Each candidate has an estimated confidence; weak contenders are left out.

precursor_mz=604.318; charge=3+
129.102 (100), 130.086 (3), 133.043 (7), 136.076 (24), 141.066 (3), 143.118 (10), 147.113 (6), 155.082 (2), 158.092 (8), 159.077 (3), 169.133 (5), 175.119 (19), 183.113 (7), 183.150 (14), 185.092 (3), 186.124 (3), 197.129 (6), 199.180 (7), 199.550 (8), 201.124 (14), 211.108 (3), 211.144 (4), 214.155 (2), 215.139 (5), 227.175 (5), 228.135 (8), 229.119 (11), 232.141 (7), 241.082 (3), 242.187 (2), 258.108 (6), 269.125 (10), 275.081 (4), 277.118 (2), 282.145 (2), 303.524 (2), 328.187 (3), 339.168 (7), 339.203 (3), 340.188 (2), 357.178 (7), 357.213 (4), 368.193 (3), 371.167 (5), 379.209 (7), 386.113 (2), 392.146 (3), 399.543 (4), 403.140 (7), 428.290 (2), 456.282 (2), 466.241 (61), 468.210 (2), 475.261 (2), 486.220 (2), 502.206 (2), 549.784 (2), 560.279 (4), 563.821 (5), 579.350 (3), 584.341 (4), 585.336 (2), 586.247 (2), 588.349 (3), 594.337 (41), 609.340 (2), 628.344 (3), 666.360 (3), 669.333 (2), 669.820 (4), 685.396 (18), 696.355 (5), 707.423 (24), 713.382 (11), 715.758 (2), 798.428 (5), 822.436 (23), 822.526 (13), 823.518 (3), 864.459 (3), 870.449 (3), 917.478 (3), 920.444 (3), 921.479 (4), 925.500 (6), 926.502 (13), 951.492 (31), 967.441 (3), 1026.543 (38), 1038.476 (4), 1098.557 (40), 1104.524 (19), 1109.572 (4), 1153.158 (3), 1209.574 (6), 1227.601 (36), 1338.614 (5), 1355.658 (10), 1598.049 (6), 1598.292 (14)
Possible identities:
1. KVEVQEFEDIKSGFR (near certain)
Mods: none
Calculated mass: 1809.9261 Da
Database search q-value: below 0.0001
Ions assigned: {"466.241": "y4", "594.337": "y5", "1098.557": "y9", "1227.601": "y10", "951.492": "y8", "707.423": "y6", "1104.524": "b9", "175.119": "y1", "201.124": "int. VE-CO", "229.119": "int. VE", "713.382": "b6", "1355.658": "y11", "158.092": "y1-NH3", "228.135": "int. VQ", "379.209": "y3", "339.168": "int. EVQ-H2O", "357.178": "int. EVQ", "258.108": "int. QE", "696.355": "b6-NH3", "211.144": "b2-NH3", "584.341": "b5", "669.820": "y11-NH3^2+", "357.213": "b3", "339.203": "b3-H2O", "211.108": "int. VE-H2O", "392.146": "int. FED", "328.187": "int. VEV", "549.784": "y9^2+", "486.220": "int. EVQE", "277.118": "int. EF", "456.282": "b4", "242.187": "int. IK", "340.188": "b3-NH3", "669.333": "y11-H2O^2+", "428.290": "a4"}

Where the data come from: Sample from Schistosoma mansoni. Digest: trypsin.